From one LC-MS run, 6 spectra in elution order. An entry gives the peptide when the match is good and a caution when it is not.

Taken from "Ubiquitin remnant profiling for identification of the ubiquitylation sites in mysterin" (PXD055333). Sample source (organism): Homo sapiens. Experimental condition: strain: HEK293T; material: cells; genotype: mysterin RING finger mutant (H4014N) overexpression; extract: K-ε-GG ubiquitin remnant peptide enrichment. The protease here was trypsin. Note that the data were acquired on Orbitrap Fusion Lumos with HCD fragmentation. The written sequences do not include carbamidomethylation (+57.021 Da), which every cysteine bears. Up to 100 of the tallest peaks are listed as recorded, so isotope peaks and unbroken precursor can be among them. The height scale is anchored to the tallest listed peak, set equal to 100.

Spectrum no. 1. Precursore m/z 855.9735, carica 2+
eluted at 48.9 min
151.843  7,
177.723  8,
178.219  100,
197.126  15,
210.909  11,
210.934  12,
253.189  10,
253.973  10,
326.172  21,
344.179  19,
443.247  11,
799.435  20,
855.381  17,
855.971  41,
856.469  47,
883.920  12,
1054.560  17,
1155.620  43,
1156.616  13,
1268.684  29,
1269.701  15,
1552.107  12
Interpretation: LTEVLTDSHVK[+114.0429]VQK
Confidence: likely
Close rivals: LTEVLTDSHVKVQK[+114.0429] (long shot)
The fragments leave the site open.
Ion assignments for the first candidate: 1054.56: y8+, 1155.62: y9+, 1268.68: y10+, 799.44: y13++, 344.18: b3+, 443.25: b4+, 197.13: b2-H2O+, 326.17: b3-H2O+, 855.97: prec++, 856.47: prec++ isotope, 1156.62: y9+ isotope

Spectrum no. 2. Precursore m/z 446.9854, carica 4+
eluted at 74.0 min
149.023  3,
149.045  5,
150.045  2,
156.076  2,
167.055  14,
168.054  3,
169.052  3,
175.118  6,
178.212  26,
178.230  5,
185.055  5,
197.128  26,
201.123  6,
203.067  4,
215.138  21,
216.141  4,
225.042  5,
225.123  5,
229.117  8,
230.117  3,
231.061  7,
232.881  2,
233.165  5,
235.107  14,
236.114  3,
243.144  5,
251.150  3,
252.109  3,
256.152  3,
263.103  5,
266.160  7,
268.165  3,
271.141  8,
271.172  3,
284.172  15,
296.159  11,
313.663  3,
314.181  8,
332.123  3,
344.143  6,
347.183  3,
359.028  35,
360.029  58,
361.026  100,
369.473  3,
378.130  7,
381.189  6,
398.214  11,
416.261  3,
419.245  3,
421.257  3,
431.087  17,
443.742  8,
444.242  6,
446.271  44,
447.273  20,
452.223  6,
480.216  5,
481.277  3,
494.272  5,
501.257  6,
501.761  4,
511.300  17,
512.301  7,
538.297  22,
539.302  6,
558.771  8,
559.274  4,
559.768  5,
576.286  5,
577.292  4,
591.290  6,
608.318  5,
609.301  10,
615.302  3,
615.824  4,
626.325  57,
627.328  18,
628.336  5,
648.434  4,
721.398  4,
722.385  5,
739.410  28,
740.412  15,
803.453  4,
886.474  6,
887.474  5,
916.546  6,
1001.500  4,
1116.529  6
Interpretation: EIAK[+114.0429]LDDFLDLNHK
Confidence: near certain
Chemical formula: C79H125N21O26
Share of listed intensity explained: 41%
Ion assignments: 284.17: y2+, 398.21: y3+, 511.30: y4+, 256.15: y4++, 626.33: y5+, 313.66: y5++, 739.41: y6+, 886.47: y7+, 443.74: y7++, 296.16: y7+++, 1001.50: y8+, 501.26: y8++, 1116.53: y9+, 558.77: y9++, 615.30: y10++, 266.16: y2-H2O+, 381.19: y3-NH3+, 494.27: y4-NH3+, 608.32: y5-H2O+, 609.30: y5-NH3+, 721.40: y6-H2O+, 722.39: y6-NH3+, 225.12: b2-H2O+, 538.30: b4-H2O+, 215.14: a2+, 344.14: int. LDD, 378.13: int. DDF, 480.22: int. DLNH, 216.14: a2+ isotope, 444.24: y7++ isotope, 501.76: y8++ isotope, 512.30: y4+ isotope, 539.30: b4-H2O+ isotope, 559.27: y9++ isotope, 627.33: y5+ isotope, 628.34: y5+ 2nd isotope, 740.41: y6+ isotope, 887.47: y7+ isotope

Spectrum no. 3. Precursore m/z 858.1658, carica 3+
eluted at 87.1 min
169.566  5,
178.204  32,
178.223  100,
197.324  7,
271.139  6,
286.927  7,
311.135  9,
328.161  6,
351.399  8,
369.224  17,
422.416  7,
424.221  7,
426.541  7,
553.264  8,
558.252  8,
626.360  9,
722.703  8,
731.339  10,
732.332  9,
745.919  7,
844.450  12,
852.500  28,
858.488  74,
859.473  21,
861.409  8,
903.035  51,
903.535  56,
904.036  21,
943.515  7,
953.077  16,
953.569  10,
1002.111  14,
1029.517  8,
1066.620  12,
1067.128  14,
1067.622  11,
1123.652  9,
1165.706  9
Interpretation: QAQIEVVPSASALIIK[+114.0429]ALKEPPR
Confidence: likely
Close rivals: QAQIEVVPSASALIIKALK[+114.0429]EPPR (long shot)
The fragments leave the site open.
Ion assignments for the first candidate: 369.22: y3+, 626.36: y5+, 1165.71: y9+, 903.04: y16++, 1002.11: y18++, 1066.62: y19++, 328.16: b3+, 311.14: b3-NH3+, 424.22: b4-NH3+, 553.26: b5-NH3+, 903.54: y16++ isotope, 904.04: y16++ 2nd isotope, 1067.13: y19++ isotope, 1067.62: y19++ 2nd isotope

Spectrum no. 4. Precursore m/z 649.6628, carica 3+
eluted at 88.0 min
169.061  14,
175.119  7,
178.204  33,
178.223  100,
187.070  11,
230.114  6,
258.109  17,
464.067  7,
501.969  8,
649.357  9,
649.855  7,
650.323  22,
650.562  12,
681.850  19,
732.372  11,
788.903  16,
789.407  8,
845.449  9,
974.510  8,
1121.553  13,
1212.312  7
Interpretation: [+42.0106]-SGALDVLQM[+15.9949]K[+114.0429]EEDVLK
Confidence: very likely
Chemical formula: C82H139N21O31S
Share of listed intensity explained: 40%
Ion assignments: 732.37: y6+, 974.51: y7+, 1121.55: y8+, 681.85: y10++, 788.90: y12++, 845.45: y13++, 187.07: b2+, 258.11: b3+, 649.86: y10-CH4SO++, 169.06: b2-H2O+, 230.11: a3+, 789.41: y12++ isotope

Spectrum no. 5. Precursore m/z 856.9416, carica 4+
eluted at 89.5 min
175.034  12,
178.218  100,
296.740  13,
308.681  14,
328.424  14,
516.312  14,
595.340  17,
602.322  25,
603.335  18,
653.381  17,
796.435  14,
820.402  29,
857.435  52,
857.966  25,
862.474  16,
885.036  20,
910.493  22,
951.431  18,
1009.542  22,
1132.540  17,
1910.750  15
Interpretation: LLDKDPDLPVVVVANK[+114.0429]QDLSEAMSMGELQR
Confidence: toss-up
Ion assignments: 602.32: y5+, 820.40: y7+, 951.43: y8+, 910.49: b8+, 603.34: b11++

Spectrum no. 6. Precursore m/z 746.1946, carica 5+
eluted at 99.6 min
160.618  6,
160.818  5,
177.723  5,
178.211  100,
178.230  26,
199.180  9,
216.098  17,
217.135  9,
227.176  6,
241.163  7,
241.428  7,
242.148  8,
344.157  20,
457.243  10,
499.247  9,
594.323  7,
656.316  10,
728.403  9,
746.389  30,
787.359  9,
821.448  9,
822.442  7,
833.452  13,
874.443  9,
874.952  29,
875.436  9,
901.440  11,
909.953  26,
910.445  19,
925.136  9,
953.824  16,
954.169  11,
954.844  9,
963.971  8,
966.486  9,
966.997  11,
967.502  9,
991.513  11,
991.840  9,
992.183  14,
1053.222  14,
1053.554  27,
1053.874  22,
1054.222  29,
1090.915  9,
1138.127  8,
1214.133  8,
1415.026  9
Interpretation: SQQIIGQLSSLHNIYLIASIDHLNAPLMWDHAK
Confidence: very likely
Chemical formula: C168H264N46O48S
Share of listed intensity explained: 34%
Ion assignments: 656.32: y5+, 787.36: y6+, 499.25: y8++, 874.44: y15++, 909.95: y16++, 966.49: y17++, 953.82: y25+++, 991.51: y26+++, 1053.22: y28+++, 1090.92: y29+++, 216.10: b2+, 344.16: b3+, 457.24: b4+, 901.44: y16-NH3++, 991.84: y26+++ isotope, 992.18: y26+++ 2nd isotope, 1053.55: y28+++ isotope